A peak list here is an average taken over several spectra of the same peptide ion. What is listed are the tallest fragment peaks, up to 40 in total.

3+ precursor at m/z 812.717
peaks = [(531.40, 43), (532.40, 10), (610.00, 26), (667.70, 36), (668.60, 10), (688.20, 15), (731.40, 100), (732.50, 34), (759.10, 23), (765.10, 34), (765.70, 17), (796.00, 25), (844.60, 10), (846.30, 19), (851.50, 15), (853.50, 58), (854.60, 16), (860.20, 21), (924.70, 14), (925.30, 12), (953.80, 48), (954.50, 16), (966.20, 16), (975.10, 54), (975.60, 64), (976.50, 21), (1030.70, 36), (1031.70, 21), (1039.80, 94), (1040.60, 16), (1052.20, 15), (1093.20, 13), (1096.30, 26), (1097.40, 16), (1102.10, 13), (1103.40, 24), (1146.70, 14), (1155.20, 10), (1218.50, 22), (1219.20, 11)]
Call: GSTIETEQKEDRSEDAEPVTSK (0.99)
Modified residues: none
Explained intensity: 55%
Stretches of unproven order: G1-S2, Q8-E10, D11-D15, A16-E17, P18-T20, S21-K22
Explained peaks: y11²⁺ or b11²⁺ = 610.00, y12²⁺ = 667.70, y7 or b13²⁺ = 731.40, y14²⁺ or b14²⁺ = 796.00, y8 or b8 = 846.30, b15²⁺ = 853.50, y15²⁺ = 860.20, y16²⁺ = 924.70, b17²⁺ = 953.80, y17²⁺ = 975.10, y18²⁺ = 1039.80, y19²⁺ = 1096.30, b20²⁺ = 1102.10, b10 = 1103.40, y20²⁺ = 1146.70, y11 or b11 = 1218.50

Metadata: This sample is of Rattus norvegicus origin. MS2 fragmentation method: CID. Fragments were measured at unit resolution, so match them within 0.5 m/z.